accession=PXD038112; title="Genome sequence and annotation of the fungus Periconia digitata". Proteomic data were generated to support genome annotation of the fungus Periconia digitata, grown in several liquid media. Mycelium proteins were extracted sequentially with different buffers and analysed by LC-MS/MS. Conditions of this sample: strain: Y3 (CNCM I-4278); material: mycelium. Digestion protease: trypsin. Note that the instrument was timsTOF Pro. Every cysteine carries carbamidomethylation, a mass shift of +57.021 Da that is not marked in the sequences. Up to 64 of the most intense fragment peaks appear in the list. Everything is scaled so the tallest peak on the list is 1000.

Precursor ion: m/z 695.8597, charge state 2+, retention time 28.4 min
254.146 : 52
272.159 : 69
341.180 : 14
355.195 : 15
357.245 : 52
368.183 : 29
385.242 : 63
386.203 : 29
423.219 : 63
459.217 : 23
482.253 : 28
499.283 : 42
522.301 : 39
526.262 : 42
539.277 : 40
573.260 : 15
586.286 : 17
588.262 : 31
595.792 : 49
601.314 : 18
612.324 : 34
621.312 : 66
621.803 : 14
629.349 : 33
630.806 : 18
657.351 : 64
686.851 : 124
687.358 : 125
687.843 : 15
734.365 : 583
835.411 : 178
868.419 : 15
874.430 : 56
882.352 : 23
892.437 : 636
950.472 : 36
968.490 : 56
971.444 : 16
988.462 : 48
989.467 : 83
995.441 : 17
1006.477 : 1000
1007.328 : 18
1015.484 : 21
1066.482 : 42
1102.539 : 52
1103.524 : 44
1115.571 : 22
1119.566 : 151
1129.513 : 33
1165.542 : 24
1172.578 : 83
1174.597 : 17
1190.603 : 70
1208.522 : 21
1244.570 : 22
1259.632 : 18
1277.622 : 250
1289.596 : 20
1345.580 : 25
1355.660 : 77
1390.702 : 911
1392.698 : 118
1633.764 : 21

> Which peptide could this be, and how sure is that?
LSAINGTPDVFEK
Assignment confidence: high, 99%

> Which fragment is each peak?
1006.477	y9
892.437	y8
734.365	y6
1277.622	y12
835.411	y7
1119.566	y10
687.358	p-NH3(2+)
686.851	p-H2O(2+)
989.467	y9-NH3
1172.578	y11-H2O
1190.603	y11
272.159	b3
657.351	b7
385.242	b4
423.219	y3
968.490	b10
874.430	y8-H2O
1102.539	y10-NH3
357.245	a4
254.146	b3-H2O
595.792	y11(2+)
988.462	y9-H2O
499.283	b5
539.277	b6-NH3
950.472	b10-H2O
588.262	internal-PDVFE
386.203	internal-SAIN
482.253	b5-NH3
459.217	internal-PDVF
1115.571	b11
1259.632	y12-H2O
630.806	y12-NH3(2+)

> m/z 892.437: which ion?
The ion observed at m/z 892.437 is y8. It represents the last 8 residues (GTPDVFEK), charge 1+.